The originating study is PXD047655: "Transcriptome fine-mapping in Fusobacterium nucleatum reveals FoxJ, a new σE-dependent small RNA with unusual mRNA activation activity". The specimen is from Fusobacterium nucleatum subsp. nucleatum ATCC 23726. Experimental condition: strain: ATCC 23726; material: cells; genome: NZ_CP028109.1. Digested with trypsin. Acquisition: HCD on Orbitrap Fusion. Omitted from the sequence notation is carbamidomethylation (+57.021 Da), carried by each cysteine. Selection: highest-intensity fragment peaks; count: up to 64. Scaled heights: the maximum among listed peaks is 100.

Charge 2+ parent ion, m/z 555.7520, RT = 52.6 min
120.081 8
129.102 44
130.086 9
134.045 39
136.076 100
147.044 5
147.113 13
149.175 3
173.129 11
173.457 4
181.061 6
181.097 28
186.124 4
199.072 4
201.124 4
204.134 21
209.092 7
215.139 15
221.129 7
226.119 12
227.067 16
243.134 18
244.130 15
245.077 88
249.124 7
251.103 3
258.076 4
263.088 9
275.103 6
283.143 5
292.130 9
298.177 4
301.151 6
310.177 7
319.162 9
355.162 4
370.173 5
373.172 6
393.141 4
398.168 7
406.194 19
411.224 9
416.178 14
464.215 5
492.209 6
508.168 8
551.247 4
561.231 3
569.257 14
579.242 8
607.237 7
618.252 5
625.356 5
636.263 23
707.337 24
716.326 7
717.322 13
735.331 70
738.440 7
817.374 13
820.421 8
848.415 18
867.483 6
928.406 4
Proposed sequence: KDGDYGVIED
Match confidence: 0.99
Intensity explained: 58%; Bonds covered: 8 of 9; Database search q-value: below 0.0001; Protein's organism: Fusobacterium nucleatum; Precursor neutral mass: 1109.489 Da; Order not fixed by the main ion series: K1-D2
Fragment matches:
- 134.05: y1+
- 136.08: immonium Y
- 215.14: internal IE-CO
- 226.12: b2-H2O+
- 243.13: internal IE
- 244.13: b2+
- 245.08: y2-H2O+
- 263.09: y2+
- 283.14: b3-H2O+
- 301.15: b3+
- 393.14: internal GDYG
- 398.17: b4-H2O+
- 416.18: b4+
- 551.25: a5+
- 561.23: b5-H2O+
- 579.24: b5+
- 618.25: b6-H2O+
- 636.26: b6+
- 707.34: a7+
- 717.32: b7-H2O+
- 735.33: b7+
- 820.42: a8+
- 848.42: b8+